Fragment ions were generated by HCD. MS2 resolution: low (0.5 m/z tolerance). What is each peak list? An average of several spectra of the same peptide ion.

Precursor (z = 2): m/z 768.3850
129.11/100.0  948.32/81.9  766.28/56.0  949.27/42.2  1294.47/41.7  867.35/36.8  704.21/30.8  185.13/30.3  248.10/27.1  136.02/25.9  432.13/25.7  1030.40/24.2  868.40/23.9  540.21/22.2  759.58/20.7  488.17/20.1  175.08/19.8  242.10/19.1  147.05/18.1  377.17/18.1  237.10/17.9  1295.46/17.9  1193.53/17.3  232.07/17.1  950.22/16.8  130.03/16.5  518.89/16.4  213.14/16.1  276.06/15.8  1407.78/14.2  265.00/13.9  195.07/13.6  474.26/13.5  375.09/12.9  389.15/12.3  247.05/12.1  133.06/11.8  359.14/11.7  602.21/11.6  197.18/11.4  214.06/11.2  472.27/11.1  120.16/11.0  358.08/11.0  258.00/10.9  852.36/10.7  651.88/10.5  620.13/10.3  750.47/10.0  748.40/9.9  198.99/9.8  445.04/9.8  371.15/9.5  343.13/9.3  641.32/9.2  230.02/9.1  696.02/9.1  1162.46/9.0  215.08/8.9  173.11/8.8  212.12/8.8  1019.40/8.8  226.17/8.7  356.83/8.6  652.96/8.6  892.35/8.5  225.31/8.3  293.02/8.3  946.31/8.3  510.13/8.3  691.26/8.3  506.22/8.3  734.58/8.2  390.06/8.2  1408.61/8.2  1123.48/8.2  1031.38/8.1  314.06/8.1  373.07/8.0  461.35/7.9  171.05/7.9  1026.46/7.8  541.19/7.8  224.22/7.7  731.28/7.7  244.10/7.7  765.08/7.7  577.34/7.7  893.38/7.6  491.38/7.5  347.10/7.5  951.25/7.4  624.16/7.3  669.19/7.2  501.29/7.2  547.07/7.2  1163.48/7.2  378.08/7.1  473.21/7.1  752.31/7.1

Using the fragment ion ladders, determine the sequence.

Precursor m/z 768.3850, charge 2+, neutral mass 1534.755 Da.

y ladder, starting at 19.018 for water plus a proton, read from the C-terminus:
y1 147.05: +128.03 = K/Q
y2 248.10: +101.05 = T
y3 377.17: +129.07 = E
y4 540.21: +163.04 = Y
y6 766.28: +226.07 = possibly E + P, or L/I + L/I (order not shown)
y7 867.35: +101.07 = T
y8 1030.40: +163.05 = Y
y9 1193.53: +163.13 = Y
y10 1294.47: +100.94 = T
The whole peptide (MH+) lies 241.29 above the last y ion, matching possibly K/Q + L/I (order not shown)

Take a proton (1.007) as the start and read the b series from the N-terminus:
b2 242.10: +241.09 = possibly K/Q + L/I (order not shown)
b3 343.13: +101.03 = T
b4 506.22: +163.09 = Y

These steps get as far as [241.09 Da]TYYT[226.07 Da]YET(K/Q), leaving the gaps open.

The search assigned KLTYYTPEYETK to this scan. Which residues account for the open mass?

Gap 241.09 -> KL (241.179)
Gap 226.07 -> PE (226.095)
Calculated mass 1534.756 Da; observed 1534.755 Da.

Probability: 99%
Annotation:
* 147.05 = y1 +K
* 248.10 = y2 +T
* 377.17 = y3 +E
* 540.21 = y4 +Y
* 766.28 = y6 +PE
* 867.35 = y7 +T
* 1030.40 = y8 +Y
* 1193.53 = y9 +Y
* 1294.47 = y10 +T
* 704.21 = y11^2+ +L
* 242.10 = b2 +KL
* 343.13 = b3 +T
* 506.22 = b4 +Y
* 129.11 = y1-H2O
* 359.14 = y3-H2O
* 224.22 = b2-H2O
* 488.17 = b4-H2O
* 752.31 = b6-H2O
* 641.32 = a5
* 759.58 = parent-H2O^2+
* 136.02 = Imm-Y
* 541.19 = y4 isotope
* 868.40 = y7 isotope
* 1031.38 = y8 isotope
* 1295.46 = y10 isotope